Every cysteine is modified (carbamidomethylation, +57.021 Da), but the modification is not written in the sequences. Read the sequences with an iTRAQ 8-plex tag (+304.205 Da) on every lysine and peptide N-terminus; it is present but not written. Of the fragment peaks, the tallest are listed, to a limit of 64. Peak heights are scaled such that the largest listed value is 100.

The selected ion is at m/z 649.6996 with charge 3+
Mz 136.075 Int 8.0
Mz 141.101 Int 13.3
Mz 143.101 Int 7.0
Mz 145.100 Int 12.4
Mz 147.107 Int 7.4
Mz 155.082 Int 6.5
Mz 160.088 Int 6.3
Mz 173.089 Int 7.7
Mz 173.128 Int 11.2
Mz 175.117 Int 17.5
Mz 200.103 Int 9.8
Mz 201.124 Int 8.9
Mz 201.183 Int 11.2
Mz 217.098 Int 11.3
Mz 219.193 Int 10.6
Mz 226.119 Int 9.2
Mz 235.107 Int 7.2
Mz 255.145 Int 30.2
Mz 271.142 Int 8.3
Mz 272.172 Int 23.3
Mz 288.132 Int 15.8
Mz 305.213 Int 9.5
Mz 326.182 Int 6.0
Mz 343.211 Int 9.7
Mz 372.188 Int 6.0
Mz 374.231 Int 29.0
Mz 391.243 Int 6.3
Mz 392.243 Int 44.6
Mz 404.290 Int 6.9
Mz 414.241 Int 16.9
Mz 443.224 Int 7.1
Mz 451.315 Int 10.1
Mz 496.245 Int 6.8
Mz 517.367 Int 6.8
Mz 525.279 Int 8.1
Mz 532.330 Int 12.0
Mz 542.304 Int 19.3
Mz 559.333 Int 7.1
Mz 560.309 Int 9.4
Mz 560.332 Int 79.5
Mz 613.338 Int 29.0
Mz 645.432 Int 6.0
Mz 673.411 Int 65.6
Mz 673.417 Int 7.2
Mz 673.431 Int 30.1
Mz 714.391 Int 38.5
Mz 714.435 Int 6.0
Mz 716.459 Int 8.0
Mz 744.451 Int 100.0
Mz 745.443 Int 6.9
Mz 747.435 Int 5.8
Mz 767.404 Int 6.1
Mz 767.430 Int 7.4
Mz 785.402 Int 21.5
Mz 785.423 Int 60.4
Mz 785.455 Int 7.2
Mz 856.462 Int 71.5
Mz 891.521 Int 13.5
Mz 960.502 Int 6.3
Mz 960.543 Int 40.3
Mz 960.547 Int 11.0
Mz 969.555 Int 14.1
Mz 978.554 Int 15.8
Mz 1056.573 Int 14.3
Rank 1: SPALAFSLAATAQAAPR
How sure: 99%
Competing matches: none
Modified residues: only the fixed ones; Molecular formula: C80[13C]7H143N24[15N]O25; Precursor error: -6.3 ppm; Cleavages seen: 15 of 16; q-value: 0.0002; Protein match: KH domain-containing RNA-binding protein QKI (Qki, Q9QYS9); Neutral mass: 1946.077 Da; Order not fixed by the main ion series: P2-A3
Ion assignments: SL-CO internal = 173.13; y1 = 175.12; AQ internal = 200.10; SL internal = 201.12; FS-H2O internal = 217.10; FS internal = 235.11; y2-NH3 = 255.15; AQA internal = 271.14; y2 = 272.17; whole tag = 305.21; y3-NH3 = 326.18; y3 = 343.21; ATAQ internal = 372.19; b1 = 392.24; y4 = 414.24; y5-NH3 = 525.28; a3 = 532.33; y5 = 542.30; b3 = 560.33; y6 = 613.34; b4 = 673.42; y7 = 714.39; a5 = 716.46; b5 = 744.45; y8-H2O = 767.40; y8 = 785.42; y9 = 856.46; b6 = 891.52; b7-H2O = 960.55; y10 = 969.56; b7 = 978.55; y11 = 1056.57

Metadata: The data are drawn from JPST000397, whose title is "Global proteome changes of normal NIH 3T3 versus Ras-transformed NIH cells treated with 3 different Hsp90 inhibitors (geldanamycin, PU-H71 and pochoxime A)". The biological source of the sample is Mus musculus. Conditions of this sample: material: cultured fibroblast cells; time: 24 h treatment; medium: DMEM with 10% fetal bovine serum; mixed in run: normal NIH-3T3 and Ras-transformed NIH-3T3 cells treated with vehicle (DMSO), geldanamycin, PU-H71 or pochoxime A. Proteolysis: trypsin. Acquired on TripleTOF 5600.